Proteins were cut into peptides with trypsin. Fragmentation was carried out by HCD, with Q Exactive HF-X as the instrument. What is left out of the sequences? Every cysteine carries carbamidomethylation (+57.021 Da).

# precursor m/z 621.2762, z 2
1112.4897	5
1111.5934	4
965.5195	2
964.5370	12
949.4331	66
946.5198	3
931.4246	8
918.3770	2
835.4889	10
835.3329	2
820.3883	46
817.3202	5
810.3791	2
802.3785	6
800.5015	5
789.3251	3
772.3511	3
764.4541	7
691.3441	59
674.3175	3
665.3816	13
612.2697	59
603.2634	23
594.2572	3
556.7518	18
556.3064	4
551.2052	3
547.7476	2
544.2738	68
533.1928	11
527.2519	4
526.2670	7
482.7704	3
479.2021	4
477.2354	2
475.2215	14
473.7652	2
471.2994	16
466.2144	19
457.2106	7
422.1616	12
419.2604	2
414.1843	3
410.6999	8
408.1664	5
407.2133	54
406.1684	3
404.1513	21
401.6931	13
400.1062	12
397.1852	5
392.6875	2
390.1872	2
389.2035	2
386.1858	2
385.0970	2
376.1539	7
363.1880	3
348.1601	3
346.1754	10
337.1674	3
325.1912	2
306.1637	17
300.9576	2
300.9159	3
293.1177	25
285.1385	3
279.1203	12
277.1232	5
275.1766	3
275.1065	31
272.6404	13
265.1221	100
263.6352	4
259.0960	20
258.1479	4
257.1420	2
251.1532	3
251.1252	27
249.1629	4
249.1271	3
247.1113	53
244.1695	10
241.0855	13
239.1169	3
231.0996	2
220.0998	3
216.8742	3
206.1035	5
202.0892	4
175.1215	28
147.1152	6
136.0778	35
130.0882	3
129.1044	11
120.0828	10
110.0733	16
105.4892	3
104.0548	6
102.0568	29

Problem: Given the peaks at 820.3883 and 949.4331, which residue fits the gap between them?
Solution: That is a gap of 129.0448, so it matches glutamate (E) (residue mass 129.0426).

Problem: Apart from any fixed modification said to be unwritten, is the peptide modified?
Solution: No modification to report.

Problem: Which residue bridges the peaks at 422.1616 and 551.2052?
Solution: It works out to 129.0436, which fits glutamate (E) (residue mass 129.0426).

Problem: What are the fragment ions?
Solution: 265.12 (a(2)), 544.27 (y(4)), 949.43 (y(7)), 612.27 (precursor-H2O²⁺), 691.34 (y(5)), 407.21 (y(3)), 820.39 (y(6)), 136.08 (imm. Y), 275.11 (b(2)-H2O), 102.06 (a(1)), 175.12 (y(1)), 293.12 (b(2)), 404.15 (b(3)-H2O), 259.10 (int. EE), 466.21 (y(7)-H2O²⁺), 556.75 (y(8)²⁺), 306.16 (y(2)), 110.07 (imm. H), 475.22 (y(7)²⁺), 401.69 (y(6)-H2O²⁺), 272.64 (y(4)²⁺), 241.09 (int. EE-H2O), 422.16 (b(3)), 533.19 (b(4)-H2O), 346.18 (y(5)²⁺), 120.08 (imm. F), 931.42 (y(7)-H2O), 410.70 (y(6)²⁺), 526.27 (y(4)-H2O), 802.38 (y(6)-H2O), 104.05 (imm. M), 277.12 (int. EF), 1112.49 (y(8)), 817.32 (b(6)-H2O), 527.25 (y(4)-NH3), 263.64 (y(4)-H2O²⁺), 674.32 (y(5)-NH3), 285.14 (int. FH), 239.12 (int. HT), 551.21 (b(4)), 414.18 (int. EFH), 249.13 (int. EF-CO), 337.17 (y(5)-H2O²⁺), 406.17 (int. EEF), 547.75 (y(8)-H2O²⁺), 231.10 (int. EE-CO), 389.20 (y(3)-H2O), 386.19 (int. FHT), 390.19 (y(3)-NH3), 835.33 (b(6)), 918.38 (b(7)-H2O), 257.14 (int. FH-CO)

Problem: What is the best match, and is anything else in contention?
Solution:
1. EYEEFHTMR [99%]

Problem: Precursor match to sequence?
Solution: The mass error is +15.8 ppm, as the calculated m/z is 621.2664.